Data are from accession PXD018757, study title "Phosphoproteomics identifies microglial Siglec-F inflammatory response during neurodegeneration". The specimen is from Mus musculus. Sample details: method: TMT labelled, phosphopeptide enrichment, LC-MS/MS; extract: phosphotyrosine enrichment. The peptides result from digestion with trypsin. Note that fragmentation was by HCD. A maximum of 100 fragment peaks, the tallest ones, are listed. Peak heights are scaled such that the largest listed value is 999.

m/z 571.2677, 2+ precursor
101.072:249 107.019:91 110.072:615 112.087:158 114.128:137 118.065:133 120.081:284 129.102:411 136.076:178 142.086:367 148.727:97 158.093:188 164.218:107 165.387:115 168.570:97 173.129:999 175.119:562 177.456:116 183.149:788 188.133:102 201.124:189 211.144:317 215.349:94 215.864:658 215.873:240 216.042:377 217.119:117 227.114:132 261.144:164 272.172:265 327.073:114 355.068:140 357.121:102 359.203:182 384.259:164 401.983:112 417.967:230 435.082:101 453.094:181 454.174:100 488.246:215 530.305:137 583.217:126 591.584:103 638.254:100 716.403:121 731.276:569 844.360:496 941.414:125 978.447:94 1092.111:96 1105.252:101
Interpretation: TVPLY[+79.9663]ESPR, 99%
Molecular formula: C48H77N12O18P | Mass error: -0.7 ppm | Matched intensity: 39% | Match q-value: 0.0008 | From protein: DNA damage-binding protein 1 (Ddb1, Q3U1J4) | Position in protein: 714-722 | Measured neutral mass: 1140.521 Da
Annotation: 175.119 [y1 +R] | 272.172 [y2 +P] | 359.203 [y3 +S] | 488.246 [y4 +E] | 731.276 [y5 +Y[+79.9663]] | 844.360 [y6 +L] | 941.414 [y7 +P] | 201.124 [b2 +TV] | 158.093 [y1-17] | 173.129 [a2] | 454.174 [int(PLY[+79.9663])] | 583.217 [int(PLY[+79.9663]E)] | 112.087 [immonium R-17] | 136.076 [immonium Y] | 216.042 [immonium Y(ph)]